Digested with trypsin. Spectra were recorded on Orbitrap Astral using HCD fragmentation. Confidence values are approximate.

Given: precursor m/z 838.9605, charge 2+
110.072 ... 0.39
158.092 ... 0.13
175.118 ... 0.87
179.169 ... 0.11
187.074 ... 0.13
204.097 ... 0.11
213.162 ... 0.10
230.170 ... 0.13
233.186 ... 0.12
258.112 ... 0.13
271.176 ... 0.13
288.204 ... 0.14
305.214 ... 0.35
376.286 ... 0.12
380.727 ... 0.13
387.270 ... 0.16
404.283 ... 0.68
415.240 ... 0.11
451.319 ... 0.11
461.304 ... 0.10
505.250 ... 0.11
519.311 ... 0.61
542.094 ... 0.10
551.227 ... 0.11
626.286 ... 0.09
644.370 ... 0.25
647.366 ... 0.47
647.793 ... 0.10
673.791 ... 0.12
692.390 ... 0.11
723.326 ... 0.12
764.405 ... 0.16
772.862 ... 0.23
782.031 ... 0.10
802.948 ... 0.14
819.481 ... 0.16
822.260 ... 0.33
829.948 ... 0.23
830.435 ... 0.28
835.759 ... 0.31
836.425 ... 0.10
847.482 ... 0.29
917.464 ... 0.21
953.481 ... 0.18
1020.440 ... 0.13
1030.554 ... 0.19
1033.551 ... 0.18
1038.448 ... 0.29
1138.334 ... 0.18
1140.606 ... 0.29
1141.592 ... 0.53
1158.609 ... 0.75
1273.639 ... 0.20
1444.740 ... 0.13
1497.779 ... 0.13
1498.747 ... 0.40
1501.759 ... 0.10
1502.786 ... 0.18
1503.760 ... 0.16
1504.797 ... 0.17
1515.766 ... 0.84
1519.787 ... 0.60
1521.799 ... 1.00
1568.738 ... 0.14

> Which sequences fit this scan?
[TMTpro]-VDQLSGEQEVLR, 0.99

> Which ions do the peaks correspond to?
158.092 y1-NH3, 175.118 y1, 271.176 y2-NH3, 288.204 y2, 305.214 tag ion, 376.286 a1, 387.270 y3, 404.283 b1, 519.311 b2, 644.370 y5, 647.366 b3, 829.948 precursor-H2O++, 830.435 y7, 847.482 b5, 917.464 y8, 1030.554 y9, 1033.551 b7, 1140.606 y10-H2O, 1141.592 y10-NH3, 1158.609 y10, 1273.639 y11, 1502.786 b11

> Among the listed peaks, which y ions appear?
y1, y2, y3, y5, y7, y8, y9, y10 and y11.

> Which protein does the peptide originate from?
C-Jun-amino-terminal kinase-interacting protein 3 (MAPK8IP3, Q9UPT6), residues 448 to 459.